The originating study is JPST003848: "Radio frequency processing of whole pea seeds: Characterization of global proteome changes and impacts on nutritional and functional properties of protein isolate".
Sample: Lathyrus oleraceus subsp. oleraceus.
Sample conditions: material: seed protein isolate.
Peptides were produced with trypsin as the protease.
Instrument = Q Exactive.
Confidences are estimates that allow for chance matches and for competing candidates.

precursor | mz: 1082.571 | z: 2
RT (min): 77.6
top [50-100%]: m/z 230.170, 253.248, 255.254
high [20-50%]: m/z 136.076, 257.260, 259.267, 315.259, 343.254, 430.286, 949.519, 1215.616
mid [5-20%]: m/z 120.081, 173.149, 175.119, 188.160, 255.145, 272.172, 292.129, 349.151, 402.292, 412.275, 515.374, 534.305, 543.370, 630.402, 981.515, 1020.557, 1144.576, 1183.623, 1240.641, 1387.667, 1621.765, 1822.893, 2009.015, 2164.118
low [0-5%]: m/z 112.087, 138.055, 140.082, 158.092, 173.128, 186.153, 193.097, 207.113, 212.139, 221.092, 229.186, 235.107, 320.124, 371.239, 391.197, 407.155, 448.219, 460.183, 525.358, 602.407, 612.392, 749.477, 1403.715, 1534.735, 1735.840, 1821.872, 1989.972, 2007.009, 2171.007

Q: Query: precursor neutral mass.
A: It is 2163.127 Da, since (m/z − 1.00728) × 2 gives that value.

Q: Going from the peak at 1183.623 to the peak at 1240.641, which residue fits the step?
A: Peak-to-peak difference 57.018; matches glycine (G), residue mass 57.021.

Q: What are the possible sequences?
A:
  [TMT6plex]-ISLSFGDAYGYQVYVPR | 0.99

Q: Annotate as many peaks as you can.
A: 112.087 = imm R-NH3 | 120.081 = imm F | 136.076 = imm Y | 158.092 = y1-NH3 | 175.119 = y1 | 193.097 = internal YG-CO | 207.113 = internal SF-CO | 221.092 = internal YG | 230.170 = cleaved tag | 235.107 = internal SF | 255.145 = y2-NH3 | 272.172 = y2 | 292.129 = internal YQ | 315.259 = a1 | 320.124 = internal FGD | 343.254 = b1 | 349.151 = internal GYQ | 371.239 = y3 | 391.197 = internal YQV | 402.292 = a2 | 407.155 = internal SFGD | 412.275 = b2-H2O | 430.286 = b2 | 448.219 = internal GYQV | 515.374 = a3 | 525.358 = b3-H2O | 534.305 = y4 | 543.370 = b3 | 602.407 = a4 | 612.392 = b4-H2O | 630.402 = b4 | 949.519 = b7 | 981.515 = y8 | 1020.557 = b8 | 1144.576 = y9 | 1183.623 = b9 | 1215.616 = y10 | 1240.641 = b10 | 1387.667 = y12 | 1403.715 = b11 | 1534.735 = y13 | 1621.765 = y14 | 1821.872 = y16 | 2164.118 = precursor

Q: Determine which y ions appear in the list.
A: y1, y2, y3, y4, y8, y9, y10, y12, y13, y14 and y16.

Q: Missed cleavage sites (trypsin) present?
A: Missed sites: 0.

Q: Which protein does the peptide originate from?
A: Uncharacterized protein (KIW84_058306, A0A9D5ANV8, Pisum sativum), residues 73 to 89.

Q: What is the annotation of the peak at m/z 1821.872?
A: For m/z 1821.872, the assignment is y16: the last 16 residues (SLSFGDAYGYQVYVPR), charge 1+.